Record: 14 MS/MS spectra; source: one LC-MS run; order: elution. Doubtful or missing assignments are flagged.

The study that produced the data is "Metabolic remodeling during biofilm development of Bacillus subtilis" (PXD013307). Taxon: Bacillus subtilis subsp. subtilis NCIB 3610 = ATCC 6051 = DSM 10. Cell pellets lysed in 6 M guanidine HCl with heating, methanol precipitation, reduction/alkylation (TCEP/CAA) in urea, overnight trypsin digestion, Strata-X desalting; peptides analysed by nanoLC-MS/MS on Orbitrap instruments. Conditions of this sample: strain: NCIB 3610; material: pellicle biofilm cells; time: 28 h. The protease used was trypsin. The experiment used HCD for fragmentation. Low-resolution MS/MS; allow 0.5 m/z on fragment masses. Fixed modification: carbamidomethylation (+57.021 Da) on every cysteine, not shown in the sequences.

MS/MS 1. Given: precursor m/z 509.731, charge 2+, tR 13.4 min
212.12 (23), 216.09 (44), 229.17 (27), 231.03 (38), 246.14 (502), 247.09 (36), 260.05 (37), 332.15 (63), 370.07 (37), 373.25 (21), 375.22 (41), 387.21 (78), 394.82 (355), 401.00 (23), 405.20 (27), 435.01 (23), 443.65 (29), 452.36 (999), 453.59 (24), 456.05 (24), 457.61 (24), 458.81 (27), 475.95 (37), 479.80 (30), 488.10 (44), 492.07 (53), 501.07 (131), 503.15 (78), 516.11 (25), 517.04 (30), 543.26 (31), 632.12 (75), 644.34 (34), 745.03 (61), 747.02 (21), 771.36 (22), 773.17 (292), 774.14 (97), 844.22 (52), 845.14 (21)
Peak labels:
m/z 229.17: y(2)-NH3
m/z 231.03: b(2)
m/z 246.14: y(2)
m/z 370.07: b(3)-NH3
m/z 375.22: y(3)
m/z 387.21: b(3)
m/z 394.82: y(6)^2+
m/z 452.36: y(7)^2+
m/z 503.15: y(4)
m/z 516.11: b(4)
m/z 644.34: b(5)
m/z 771.36: y(6)-NH3
m/z 773.17: b(6)
m/z 774.14: b(6) iso1
m/z 844.22: b(7)
m/z 845.14: b(7) iso1
Shortlist:
1) DDREQEAR | 99%
Theoretical neutral mass: 1017.4476 Da | Explained intensity: 74% | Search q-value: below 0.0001 | Protein match: Flotillin-like protein FloT (floT, O32076) | Taxon: Bacillus subtilis | Precursor neutral mass: 1017.447 Da

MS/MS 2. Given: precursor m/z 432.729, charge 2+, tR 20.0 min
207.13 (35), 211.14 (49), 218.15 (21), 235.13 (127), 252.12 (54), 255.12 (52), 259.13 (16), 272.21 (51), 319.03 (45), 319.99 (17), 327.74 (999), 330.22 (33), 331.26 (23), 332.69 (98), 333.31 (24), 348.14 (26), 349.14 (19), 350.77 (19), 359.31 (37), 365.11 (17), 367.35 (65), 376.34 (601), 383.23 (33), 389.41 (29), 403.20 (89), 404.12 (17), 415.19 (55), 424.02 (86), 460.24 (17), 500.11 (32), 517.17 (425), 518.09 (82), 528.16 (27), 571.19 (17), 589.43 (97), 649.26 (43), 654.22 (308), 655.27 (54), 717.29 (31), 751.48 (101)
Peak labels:
m/z 211.14: b(2)
m/z 255.12: y(2)-NH3
m/z 272.21: y(2)
m/z 327.74: y(5)^2+
m/z 330.22: b(3)-H2O
m/z 348.14: b(3)
m/z 376.34: y(6)^2+
m/z 403.20: y(3)
m/z 404.12: y(3) iso1
m/z 424.02: prec-H2O^2+
m/z 517.17: y(4)
m/z 518.09: y(4) iso1
m/z 654.22: y(5)
m/z 655.27: y(5) iso1
m/z 751.48: y(6)
Shortlist:
1) LPHNMPR | 99%
Theoretical neutral mass: 863.4436 Da | Explained intensity: 75% | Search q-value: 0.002 | Protein match: Spore coat protein O (cotO, O31622) | Taxon: Bacillus subtilis | Precursor neutral mass: 863.443 Da

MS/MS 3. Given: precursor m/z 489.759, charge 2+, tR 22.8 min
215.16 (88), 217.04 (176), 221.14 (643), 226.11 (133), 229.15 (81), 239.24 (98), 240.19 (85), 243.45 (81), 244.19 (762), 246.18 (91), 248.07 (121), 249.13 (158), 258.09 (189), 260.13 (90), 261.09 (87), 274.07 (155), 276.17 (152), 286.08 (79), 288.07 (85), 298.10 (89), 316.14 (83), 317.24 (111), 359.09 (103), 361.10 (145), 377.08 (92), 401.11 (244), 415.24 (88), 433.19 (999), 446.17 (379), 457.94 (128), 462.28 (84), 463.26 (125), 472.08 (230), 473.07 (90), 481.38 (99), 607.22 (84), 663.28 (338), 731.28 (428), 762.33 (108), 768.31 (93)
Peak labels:
m/z 217.04: b(2)
m/z 248.07: y(2)
m/z 288.07: a(3)
m/z 298.10: b(3)-H2O
m/z 316.14: b(3)
m/z 359.09: y(4)-NH3
m/z 446.17: y(5)-NH3
m/z 463.26: y(5)
m/z 663.28: y(7)
m/z 731.28: b(8)
m/z 762.33: y(8)
Shortlist:
1) DTVSISGATK | 90%
Theoretical neutral mass: 977.5029 Da | Explained intensity: 27% | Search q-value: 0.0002 | Protein match: Assimilatory nitrate reductase electron transfer subunit (nasB, P42433) | Taxon: Bacillus subtilis | Precursor neutral mass: 977.503 Da

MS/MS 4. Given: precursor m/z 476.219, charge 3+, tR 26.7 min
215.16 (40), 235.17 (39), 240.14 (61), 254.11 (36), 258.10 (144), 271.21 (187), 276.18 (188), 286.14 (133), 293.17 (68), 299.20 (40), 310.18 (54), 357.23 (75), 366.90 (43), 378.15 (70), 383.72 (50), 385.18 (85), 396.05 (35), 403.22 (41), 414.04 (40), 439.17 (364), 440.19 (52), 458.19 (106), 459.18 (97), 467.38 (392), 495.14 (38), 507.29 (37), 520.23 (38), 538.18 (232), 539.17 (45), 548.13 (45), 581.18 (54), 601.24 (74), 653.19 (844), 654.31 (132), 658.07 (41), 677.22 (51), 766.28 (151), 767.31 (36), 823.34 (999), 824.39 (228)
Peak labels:
m/z 276.18: b(5)^2+
m/z 366.90: y(6)^2+
m/z 439.17: y(8)^2+
m/z 601.24: y(5)
Shortlist:
1) DGHQIGSMGYAYK | 90%
Theoretical neutral mass: 1425.6347 Da | Explained intensity: 12% | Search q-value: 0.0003 | Protein match: Probable polysaccharide deacetylase PdaB (pdaB, P50865) | Taxon: Bacillus subtilis | Precursor neutral mass: 1425.635 Da

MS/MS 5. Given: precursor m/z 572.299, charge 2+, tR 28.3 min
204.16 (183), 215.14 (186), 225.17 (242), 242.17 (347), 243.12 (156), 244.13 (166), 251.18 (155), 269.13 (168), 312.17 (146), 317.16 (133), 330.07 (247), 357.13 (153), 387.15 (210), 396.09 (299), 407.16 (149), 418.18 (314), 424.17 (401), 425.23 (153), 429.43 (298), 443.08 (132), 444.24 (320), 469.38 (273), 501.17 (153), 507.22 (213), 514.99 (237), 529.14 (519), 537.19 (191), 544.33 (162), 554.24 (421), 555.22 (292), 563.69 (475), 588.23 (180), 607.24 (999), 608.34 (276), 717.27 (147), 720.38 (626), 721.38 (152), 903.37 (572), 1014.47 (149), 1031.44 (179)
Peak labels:
m/z 269.13: b(3)-H2O or b(5)^2+
m/z 387.15: y(3)
m/z 396.09: a(4)
m/z 407.16: b(4)-NH3
m/z 424.17: b(4)
m/z 425.23: b(4) iso1
m/z 429.43: y(7)^2+
m/z 444.24: y(4)
m/z 514.99: y(9)^2+
m/z 537.19: b(5)
m/z 607.24: y(5)
m/z 608.34: y(5) iso1
m/z 720.38: y(6)
m/z 721.38: y(6) iso1
Shortlist:
1) DGNHIYGVIR | 99%
Theoretical neutral mass: 1142.5833 Da | Explained intensity: 42% | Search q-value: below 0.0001 | Protein match: Polyketide synthase PksJ (pksJ, P40806) | Taxon: Bacillus subtilis | Precursor neutral mass: 1142.583 Da

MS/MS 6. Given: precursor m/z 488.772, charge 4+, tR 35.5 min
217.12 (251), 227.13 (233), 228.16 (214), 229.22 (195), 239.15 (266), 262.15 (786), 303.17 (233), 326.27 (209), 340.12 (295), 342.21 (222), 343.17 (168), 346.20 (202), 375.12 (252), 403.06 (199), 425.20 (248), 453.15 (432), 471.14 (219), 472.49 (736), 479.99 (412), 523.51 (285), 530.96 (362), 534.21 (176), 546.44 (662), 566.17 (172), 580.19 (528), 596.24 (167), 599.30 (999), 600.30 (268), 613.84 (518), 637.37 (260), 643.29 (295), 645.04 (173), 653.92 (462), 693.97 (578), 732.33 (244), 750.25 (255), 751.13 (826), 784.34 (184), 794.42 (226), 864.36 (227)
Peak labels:
m/z 227.13: b(4)^2+
m/z 340.12: b(6)^2+
m/z 342.21: y(3)-H2O
m/z 453.15: b(4)
m/z 472.49: y(9)^2+
m/z 523.51: y(10)^2+
m/z 546.44: y(15)^3+
m/z 566.17: b(5)
m/z 580.19: y(11)^2+ or y(16)^3+
m/z 599.30: y(6)
m/z 600.30: y(6) iso1
m/z 637.37: y(12)^2+
m/z 693.97: y(13)^2+
m/z 784.34: y(8)
m/z 794.42: b(7)
Shortlist:
1) LTTHILDLTCGKPAANVK | 99%
Theoretical neutral mass: 1951.0561 Da | Explained intensity: 45% | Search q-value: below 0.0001 | Protein match: 5-hydroxyisourate hydrolase (pucM, O32142) | Taxon: Bacillus subtilis | Precursor neutral mass: 1951.059 Da

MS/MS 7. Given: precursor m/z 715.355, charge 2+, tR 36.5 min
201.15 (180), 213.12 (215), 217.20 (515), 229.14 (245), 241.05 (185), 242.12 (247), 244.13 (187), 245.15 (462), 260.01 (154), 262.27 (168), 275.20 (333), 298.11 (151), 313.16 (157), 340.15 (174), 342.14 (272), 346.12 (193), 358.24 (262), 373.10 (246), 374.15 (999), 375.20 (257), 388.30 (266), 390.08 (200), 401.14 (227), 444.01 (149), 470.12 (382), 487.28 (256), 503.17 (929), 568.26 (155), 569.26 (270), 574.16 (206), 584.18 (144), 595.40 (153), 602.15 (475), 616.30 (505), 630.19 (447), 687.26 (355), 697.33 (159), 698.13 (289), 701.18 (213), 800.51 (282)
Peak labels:
m/z 213.12: a(2)
m/z 241.05: b(2)
m/z 275.20: y(2)
m/z 373.10: a(3)
m/z 388.30: y(3)
m/z 401.14: b(3)
m/z 503.17: y(4)
m/z 595.40: y(10)^2+
m/z 602.15: a(5)
m/z 616.30: y(5)
m/z 630.19: b(5)
m/z 701.18: b(6)
m/z 800.51: y(7)
Shortlist:
1) (-17.03)-QECNDALLDLKK | 99%
Theoretical neutral mass: 1428.6919 Da | Explained intensity: 38% | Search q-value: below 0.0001 | Protein match: Galactokinase (galK, P39574) | Taxon: Bacillus subtilis | Precursor neutral mass: 1428.695 Da

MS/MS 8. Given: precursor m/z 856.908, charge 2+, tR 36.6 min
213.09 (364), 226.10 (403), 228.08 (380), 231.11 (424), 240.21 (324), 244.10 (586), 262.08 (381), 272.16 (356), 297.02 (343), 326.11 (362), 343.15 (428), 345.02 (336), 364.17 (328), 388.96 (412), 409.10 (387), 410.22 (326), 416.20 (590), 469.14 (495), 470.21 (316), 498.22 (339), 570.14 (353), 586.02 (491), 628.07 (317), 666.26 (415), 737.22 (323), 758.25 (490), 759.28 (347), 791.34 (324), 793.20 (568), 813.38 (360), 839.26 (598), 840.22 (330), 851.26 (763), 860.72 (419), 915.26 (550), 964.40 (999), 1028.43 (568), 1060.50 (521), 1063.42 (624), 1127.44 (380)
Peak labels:
m/z 244.10: a(3)
m/z 272.16: b(3)
m/z 586.02: b(6)
m/z 915.26: y(7)
m/z 1028.43: y(8)
m/z 1127.44: y(9)
Shortlist:
1) AVTENAVLNANYM(+15.99)MR | 50%
2) AVTENAVLNANYMM(+15.99)R | 40%
Localization is not certain.
Protein match: Probable glycine dehydrogenase (decarboxylating) subunit 2 (gcvPB, P54377) | Taxon: Bacillus subtilis | Precursor neutral mass: 1711.801 Da

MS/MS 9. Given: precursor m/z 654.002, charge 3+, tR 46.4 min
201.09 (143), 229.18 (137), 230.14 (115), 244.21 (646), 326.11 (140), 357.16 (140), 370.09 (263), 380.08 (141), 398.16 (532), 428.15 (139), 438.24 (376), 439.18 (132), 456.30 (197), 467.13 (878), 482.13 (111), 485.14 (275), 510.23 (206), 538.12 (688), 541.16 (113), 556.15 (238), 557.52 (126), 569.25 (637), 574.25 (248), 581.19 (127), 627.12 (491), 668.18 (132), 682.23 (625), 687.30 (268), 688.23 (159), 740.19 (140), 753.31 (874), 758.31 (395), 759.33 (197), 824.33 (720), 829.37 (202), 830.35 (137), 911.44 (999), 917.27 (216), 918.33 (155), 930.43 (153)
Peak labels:
m/z 201.09: a(2) or y(2)-NH3
m/z 326.11: b(3)-NH3
m/z 541.16: b(5)-H2O
m/z 556.15: y(5)-H2O
m/z 574.25: y(5)
m/z 687.30: y(6)
m/z 758.31: y(7)
m/z 759.33: y(7) iso1
m/z 829.37: y(8)
m/z 830.35: y(8) iso1
m/z 917.27: b(8)
m/z 918.33: b(8) iso1
m/z 930.43: y(9)
Shortlist:
1) IDNSEKDDITAAINELAK | 90%
Theoretical neutral mass: 1958.9797 Da | Explained intensity: 21% | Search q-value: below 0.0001 | Protein match: Spore germination protein GerM (gerM, P39072) | Taxon: Bacillus subtilis | Precursor neutral mass: 1958.984 Da

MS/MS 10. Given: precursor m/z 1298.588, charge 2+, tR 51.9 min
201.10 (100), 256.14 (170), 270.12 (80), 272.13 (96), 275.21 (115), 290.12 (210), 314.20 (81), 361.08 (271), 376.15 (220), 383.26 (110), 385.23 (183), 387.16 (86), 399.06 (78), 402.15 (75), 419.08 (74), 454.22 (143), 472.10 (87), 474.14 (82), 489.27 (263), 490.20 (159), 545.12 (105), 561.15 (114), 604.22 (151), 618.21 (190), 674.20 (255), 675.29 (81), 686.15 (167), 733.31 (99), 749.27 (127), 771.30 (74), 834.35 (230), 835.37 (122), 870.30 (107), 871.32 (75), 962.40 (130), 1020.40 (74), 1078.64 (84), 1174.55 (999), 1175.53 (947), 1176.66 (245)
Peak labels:
m/z 201.10: y(2)-NH3
m/z 256.14: b(3)
m/z 275.21: y(3)
m/z 376.15: y(4)
m/z 385.23: b(4)
m/z 489.27: y(5)
m/z 545.12: b(5)
m/z 604.22: y(6)
m/z 674.20: b(6)
m/z 675.29: b(6) iso1
m/z 733.31: y(7)
m/z 771.30: b(7)
m/z 834.35: y(8)
m/z 835.37: y(8) iso1
m/z 870.30: b(8)
m/z 871.32: b(8) iso1
m/z 962.40: y(17)^2+
m/z 1020.40: y(9)
m/z 1174.55: y(11)
Shortlist:
1) ALAECEPVYEEMPGWTEDITGAK | 99%
Theoretical neutral mass: 2595.1509 Da | Explained intensity: 50% | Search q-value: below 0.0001 | Protein match: Adenylosuccinate synthetase (purA, P29726) | Taxon: Bacillus subtilis | Precursor neutral mass: 2595.161 Da

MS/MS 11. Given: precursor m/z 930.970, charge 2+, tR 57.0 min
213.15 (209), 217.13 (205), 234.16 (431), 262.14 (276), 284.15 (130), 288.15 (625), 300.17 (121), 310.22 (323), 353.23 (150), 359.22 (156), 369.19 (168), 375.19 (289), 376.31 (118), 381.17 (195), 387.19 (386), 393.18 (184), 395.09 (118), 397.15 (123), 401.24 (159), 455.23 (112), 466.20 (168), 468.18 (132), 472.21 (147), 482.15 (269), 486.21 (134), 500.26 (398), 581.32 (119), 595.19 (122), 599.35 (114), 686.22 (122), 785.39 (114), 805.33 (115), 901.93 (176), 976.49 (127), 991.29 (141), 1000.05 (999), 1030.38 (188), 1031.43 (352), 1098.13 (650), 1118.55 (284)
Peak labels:
m/z 217.13: y(2)-NH3
m/z 234.16: y(2) or a(2)
m/z 262.14: b(2)
m/z 375.19: b(3)
m/z 397.15: y(3)
m/z 486.21: b(4)-NH3
m/z 805.33: y(7)
m/z 1030.38: y(9)
Shortlist:
1) NFLQQLSPQGFGFYSK | 90%
Theoretical neutral mass: 1859.9206 Da | Explained intensity: 19% | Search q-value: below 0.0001 | Protein match: Sporulation-delaying protein SdpA (sdpA, O34889) | Taxon: Bacillus subtilis | Precursor neutral mass: 1859.925 Da

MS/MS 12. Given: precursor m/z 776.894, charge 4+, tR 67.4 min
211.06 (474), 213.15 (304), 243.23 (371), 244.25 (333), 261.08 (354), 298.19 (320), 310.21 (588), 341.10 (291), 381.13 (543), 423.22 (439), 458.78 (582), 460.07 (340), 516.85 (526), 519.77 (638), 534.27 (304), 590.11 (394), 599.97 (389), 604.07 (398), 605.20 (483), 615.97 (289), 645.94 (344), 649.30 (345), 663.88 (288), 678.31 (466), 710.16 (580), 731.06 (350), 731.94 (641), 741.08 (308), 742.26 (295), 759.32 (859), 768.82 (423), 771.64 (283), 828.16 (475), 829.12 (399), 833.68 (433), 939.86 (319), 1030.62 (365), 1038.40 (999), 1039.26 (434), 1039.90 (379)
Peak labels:
m/z 423.22: b(8)^2+
m/z 458.78: b(9)^2+
m/z 731.06: b(14)^2+
m/z 741.08: y(6)
m/z 828.16: y(7)
m/z 1038.40: y(9)
m/z 1039.26: y(9) iso1
Shortlist:
1) KVDASMVNALMENGIIPVIAPLSMTSDCK | 90%
Theoretical neutral mass: 3103.5426 Da | Explained intensity: 21% | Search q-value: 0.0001 | Protein match: Acetylglutamate kinase (argB, P68729) | Taxon: Bacillus subtilis | Precursor neutral mass: 3103.547 Da

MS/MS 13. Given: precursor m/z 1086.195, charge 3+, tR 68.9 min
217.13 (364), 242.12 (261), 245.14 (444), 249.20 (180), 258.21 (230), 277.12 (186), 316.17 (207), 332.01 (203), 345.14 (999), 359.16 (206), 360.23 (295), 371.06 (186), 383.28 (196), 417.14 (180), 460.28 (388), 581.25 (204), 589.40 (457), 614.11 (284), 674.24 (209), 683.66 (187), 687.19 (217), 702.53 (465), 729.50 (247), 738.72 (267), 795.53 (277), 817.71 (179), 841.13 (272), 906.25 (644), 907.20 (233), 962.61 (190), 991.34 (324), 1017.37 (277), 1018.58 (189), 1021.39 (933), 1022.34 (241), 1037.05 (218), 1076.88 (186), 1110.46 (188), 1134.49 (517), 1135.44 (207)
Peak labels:
m/z 217.13: a(2)
m/z 245.14: b(2)
m/z 316.17: b(3)
m/z 345.14: y(3)
m/z 417.14: a(4)
m/z 460.28: y(4)
m/z 589.40: y(5)
m/z 702.53: y(6)
m/z 738.72: b(13)^2+
m/z 795.53: b(14)^2+
m/z 906.25: y(8)
m/z 907.20: y(8) iso1
m/z 1017.37: b(9)
m/z 1021.39: y(9)
m/z 1022.34: y(9) iso1
m/z 1134.49: y(10)
m/z 1135.44: y(10) iso1
Shortlist:
1) LMAEAEKEDPFSQLYLQEIDGFIEDGLR | 90%
Theoretical neutral mass: 3255.5646 Da | Explained intensity: 58% | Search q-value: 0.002 | Protein match: Spore coat protein I (cotI, O34656) | Taxon: Bacillus subtilis | Precursor neutral mass: 3255.563 Da

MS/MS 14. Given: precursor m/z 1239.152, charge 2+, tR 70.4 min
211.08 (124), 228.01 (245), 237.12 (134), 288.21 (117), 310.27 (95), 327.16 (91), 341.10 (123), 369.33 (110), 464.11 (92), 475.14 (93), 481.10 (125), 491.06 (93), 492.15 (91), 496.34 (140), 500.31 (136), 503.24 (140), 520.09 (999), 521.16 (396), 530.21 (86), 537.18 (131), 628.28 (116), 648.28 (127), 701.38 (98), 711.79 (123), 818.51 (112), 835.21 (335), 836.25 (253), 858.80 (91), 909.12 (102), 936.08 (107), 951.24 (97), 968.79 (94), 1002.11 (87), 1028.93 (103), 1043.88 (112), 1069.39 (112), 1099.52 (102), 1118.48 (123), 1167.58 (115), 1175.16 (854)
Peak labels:
m/z 496.34: b(4)
m/z 520.09: y(4)
m/z 521.16: y(4) iso1
m/z 835.21: y(7)
m/z 1028.93: b(18)^2+
m/z 1069.39: y(18)^2+ or b(19)-H2O^2+
m/z 1099.52: b(9)
Shortlist:
1) ELPRPFFVLAPMEDVTDVVFR | 90%
Theoretical neutral mass: 2476.2825 Da | Explained intensity: 32% | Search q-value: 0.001 | Protein match: Probable tRNA-dihydrouridine synthase 2 (dus2, O31546) | Taxon: Bacillus subtilis | Precursor neutral mass: 2476.289 Da